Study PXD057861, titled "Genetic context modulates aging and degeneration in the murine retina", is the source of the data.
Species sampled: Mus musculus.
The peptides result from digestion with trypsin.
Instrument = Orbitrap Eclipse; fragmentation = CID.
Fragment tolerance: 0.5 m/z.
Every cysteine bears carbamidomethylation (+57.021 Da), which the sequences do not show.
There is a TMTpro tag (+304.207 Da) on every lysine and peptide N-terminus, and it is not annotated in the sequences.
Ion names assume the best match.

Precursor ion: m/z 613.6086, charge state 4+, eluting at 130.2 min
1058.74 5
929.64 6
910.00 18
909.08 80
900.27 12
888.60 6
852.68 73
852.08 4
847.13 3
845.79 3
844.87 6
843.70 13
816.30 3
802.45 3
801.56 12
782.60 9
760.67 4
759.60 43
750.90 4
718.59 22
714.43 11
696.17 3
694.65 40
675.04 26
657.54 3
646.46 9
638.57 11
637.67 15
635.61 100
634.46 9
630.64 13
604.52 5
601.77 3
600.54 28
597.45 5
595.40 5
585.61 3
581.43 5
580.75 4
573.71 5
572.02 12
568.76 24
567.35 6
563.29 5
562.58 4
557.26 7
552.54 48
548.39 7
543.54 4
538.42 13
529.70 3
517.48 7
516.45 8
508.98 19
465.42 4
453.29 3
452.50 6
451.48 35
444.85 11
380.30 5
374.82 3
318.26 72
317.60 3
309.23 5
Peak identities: {"318.26": "y3 2+", "451.48": "y1", "452.50": "y1 iso1", "508.98": "b6 2+", "538.42": "y2", "552.54": "b7 2+", "572.02": "b8-H2O 2+", "630.64": "b3", "635.61": "y3", "637.67": "y8-H2O 2+", "646.46": "y8 2+", "675.04": "y9 2+", "718.59": "y10 2+", "759.60": "b4 or b11 2+", "782.60": "y11 2+", "843.70": "b12-H2O 2+", "847.13": "y12 2+", "852.68": "b12 2+", "888.60": "b5", "900.27": "b13-H2O 2+", "909.08": "b13 2+"}
Peptide: LVIEEQSGPFIWIPSK
How sure: very high, 99%
Modifications: only the fixed ones; Molecular formula: C104[13C]14H185N21[15N]4O30; Share of listed intensity explained: 67%; Cleavages seen: 10 of 15; Protein match: Disks large homolog 2 (Dlg2, Q91XM9); Location: 834-849; Observed mass: 2450.405 Da